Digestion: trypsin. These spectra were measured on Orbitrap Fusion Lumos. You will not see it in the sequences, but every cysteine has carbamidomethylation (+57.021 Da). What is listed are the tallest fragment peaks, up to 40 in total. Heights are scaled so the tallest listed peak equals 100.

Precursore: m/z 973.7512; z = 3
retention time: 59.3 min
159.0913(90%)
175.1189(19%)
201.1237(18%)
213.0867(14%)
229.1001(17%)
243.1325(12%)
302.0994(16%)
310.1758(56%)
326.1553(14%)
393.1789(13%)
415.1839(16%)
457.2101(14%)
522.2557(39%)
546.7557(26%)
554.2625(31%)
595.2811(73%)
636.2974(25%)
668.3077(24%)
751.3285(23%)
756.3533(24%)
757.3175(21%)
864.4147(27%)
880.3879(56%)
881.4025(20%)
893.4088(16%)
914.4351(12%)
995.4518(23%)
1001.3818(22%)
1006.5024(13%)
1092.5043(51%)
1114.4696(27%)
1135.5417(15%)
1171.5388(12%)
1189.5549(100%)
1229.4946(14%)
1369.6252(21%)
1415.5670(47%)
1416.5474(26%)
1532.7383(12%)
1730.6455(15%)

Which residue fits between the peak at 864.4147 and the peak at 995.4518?
The match is methionine (M): gap 131.0371, residue mass 131.0405.

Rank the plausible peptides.
KPDDWDDEIDGEWEPPMIDNPDYK
ID confidence: 99%

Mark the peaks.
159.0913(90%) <Imm-W>
175.1189(19%) <n/a>
201.1237(18%) <n/a>
213.0867(14%) <internal-PD>
229.1001(17%) <internal-PM>
243.1325(12%) <internal-EI>
302.0994(16%) <internal-DGE>
310.1758(56%) <y2+>
326.1553(14%) <internal-PPM>
393.1789(13%) <n/a>
415.1839(16%) <internal-EIDG>
457.2101(14%) <internal-PMID>
522.2557(39%) <y4+>
546.7557(26%) <y9++>
554.2625(31%) <internal-PPMID>
595.2811(73%) <y10++>
636.2974(25%) <y5+>
668.3077(24%) <internal-PPMIDN>
751.3285(23%) <y6+>
756.3533(24%) <n/a>
757.3175(21%) <b6+>
864.4147(27%) <y7+>
880.3879(56%) <n/a>
881.4025(20%) <n/a>
893.4088(16%) <n/a>
914.4351(12%) <n/a>
995.4518(23%) <y8+>
1001.3818(22%) <b8+>
1006.5024(13%) <n/a>
1092.5043(51%) <y9+>
1114.4696(27%) <b9+>
1135.5417(15%) <n/a>
1171.5388(12%) <y10-H2O+>
1189.5549(100%) <y10+>
1229.4946(14%) <b10+>
1369.6252(21%) <n/a>
1415.5670(47%) <b12+>
1416.5474(26%) <n/a>
1532.7383(12%) <n/a>
1730.6455(15%) <n/a>

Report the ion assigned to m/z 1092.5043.
m/z 1092.5043, ion y9+, the last 9 residues (PMIDNPDYK), charge 1+.